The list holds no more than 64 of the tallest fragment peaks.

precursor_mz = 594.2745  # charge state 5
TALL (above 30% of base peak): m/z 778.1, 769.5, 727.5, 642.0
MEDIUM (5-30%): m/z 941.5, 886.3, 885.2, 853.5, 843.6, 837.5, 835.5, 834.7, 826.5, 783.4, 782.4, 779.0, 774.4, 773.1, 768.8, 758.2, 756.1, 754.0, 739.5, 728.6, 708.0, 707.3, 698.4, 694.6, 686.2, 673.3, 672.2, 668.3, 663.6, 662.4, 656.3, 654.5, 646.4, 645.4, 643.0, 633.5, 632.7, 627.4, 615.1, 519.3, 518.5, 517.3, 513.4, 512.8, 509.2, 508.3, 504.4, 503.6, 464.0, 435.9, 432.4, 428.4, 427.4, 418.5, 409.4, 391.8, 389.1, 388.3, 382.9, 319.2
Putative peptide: NIREEQDSHSEQTMTQSIAHHTMTR (confidence 0.99)
Modifications: none | Theoretical neutral mass: 2966.3359 Da | From protein: Uncharacterized protein (B9G79_03775, A0A1Z3N5J8) | Position in protein: 68-92 | Stretches of unproven order: N1-E4, E5-E11, T15-I18, T22-R25
Peak labels:
- y4, 508.3
- y5, 645.4
- y6, 782.4
- y6 2+, 391.8
- y7, 853.5
- y7 2+, 427.4
- y11 2+, 642.0
- y13 2+, 758.2
- b4, 513.4
- b11 2+, 663.6
- b12 2+, 727.5
- b13 2+, 778.1
- b14 2+, 843.6
- y5-H2O, 627.4
- y12-H2O 2+, 698.4
- y4 13C, 509.2
- y6 13C, 783.4

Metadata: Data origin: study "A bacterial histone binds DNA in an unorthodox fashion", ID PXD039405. Experimental condition: organism: Bdellovibrio bacteriovorus; material: cells; extract: sucrose gradient top fraction (soluble cytosolic proteins); method: LTQ Orbitrap Velos, CID, 120 min stepped gradient. Protease used: trypsin. For these spectra the fragmentation method was CID. Fragments were measured at unit resolution, so match them within 0.5 m/z.